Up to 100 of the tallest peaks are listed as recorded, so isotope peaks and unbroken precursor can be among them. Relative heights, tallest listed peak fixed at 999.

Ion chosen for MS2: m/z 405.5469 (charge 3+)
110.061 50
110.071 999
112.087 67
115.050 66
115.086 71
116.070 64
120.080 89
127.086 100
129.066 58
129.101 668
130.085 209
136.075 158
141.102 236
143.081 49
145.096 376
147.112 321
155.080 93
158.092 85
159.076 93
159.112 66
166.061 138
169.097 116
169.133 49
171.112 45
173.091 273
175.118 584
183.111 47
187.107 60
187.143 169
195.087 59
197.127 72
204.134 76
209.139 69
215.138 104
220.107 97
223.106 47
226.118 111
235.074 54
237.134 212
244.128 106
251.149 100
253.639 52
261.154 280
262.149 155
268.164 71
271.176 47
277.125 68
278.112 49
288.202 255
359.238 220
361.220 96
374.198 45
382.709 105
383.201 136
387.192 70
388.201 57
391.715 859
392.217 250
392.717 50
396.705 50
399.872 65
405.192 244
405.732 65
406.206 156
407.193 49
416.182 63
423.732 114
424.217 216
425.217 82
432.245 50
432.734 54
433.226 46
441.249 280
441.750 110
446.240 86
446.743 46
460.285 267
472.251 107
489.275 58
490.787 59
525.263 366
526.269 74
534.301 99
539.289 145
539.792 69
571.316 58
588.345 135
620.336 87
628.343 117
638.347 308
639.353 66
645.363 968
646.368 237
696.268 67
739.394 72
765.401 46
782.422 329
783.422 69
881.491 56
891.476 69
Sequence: M(+15.99)SVVHGQTAIR
Probability: 99%
Modified residues: oxidation on M1 | Elemental formula: C50H87N17O16S | Error: -4.0 ppm | Share of listed intensity explained: 53% | Bonds covered: 10 of 10 | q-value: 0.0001 | Neutral mass: 1213.619 Da | Residues whose order the peaks leave open: none
Interpreted peaks: imm. H (110.071), imm. R-NH3 (112.087), internal TA-CO (145.096), internal TA-H2O (155.080), y1-NH3 (158.092), internal SV-CO (159.112), internal SV-H2O (169.097), internal TA (173.091), y1 (175.118), internal SV (187.107), internal HG (195.087), internal VH-CO (209.139), b2 (235.074), internal VH (237.134), y2-NH3 (271.176), y2 (288.202), y3 (359.238), y7-H2O++ (382.709), y7-NH3++ (383.201), y7++ (391.715), y7++ isotope (392.217), y7++ 2nd isotope (392.717), p-NH3+++ (399.872), y8-H2O++ (432.245), y8-NH3++ (432.734), y8++ (441.249), y8++ isotope (441.750), y4 (460.285), y9++ (490.787), y10++ (534.301), y5-NH3 (571.316), y5 (588.345), y6-NH3 (628.343), y6 (645.363), y6 isotope (646.368), y7-NH3 (765.401), y7 (782.422), y7 isotope (783.422), y8 (881.491)

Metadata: Digestion was done with trypsin. Acquisition details: instrument Orbitrap Exploris 480, fragmentation HCD.